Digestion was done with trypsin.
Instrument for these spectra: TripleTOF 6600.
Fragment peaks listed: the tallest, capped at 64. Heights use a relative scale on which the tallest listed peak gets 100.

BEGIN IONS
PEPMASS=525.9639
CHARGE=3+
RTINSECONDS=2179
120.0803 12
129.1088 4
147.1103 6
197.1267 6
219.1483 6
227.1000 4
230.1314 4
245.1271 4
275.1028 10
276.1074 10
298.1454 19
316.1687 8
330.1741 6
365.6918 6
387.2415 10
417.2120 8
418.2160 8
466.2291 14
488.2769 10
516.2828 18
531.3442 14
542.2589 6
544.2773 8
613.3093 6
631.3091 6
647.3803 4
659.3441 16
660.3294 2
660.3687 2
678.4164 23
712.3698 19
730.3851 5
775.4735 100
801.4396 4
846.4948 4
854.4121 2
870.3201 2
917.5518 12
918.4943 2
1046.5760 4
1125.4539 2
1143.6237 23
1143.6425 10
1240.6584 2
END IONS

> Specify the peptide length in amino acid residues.
Residue count: 15.

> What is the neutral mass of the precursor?
Multiplying (m/z − 1.00728) by 3 gives a neutral mass of 1574.870 Da.

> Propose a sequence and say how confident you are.
  VFSVPEAAPFTAVLK, 99%

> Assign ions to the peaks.
147.1103 y1, 531.3442 y5, 678.4164 y6, 775.4735 y7, 846.4948 y8, 917.5518 y9, 1046.5760 y10, 1143.6425 y11, 659.3441 b6, 730.3851 b7, 316.1687 b3-H2O, 712.3698 b7-H2O, 219.1483 a2, 197.1267 int VP, 245.1271 int PF, 417.2120 int APFT, 466.2291 int PEAAP, 516.2828 int PFTAV, 120.0803 F immonium

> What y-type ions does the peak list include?
y1, y5, y6, y7, y8, y9, y10 and y11.

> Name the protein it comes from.
Ubiquitin-fold modifier 1 (LOC101501205, A0A1S2YJH3), residues 23 to 37.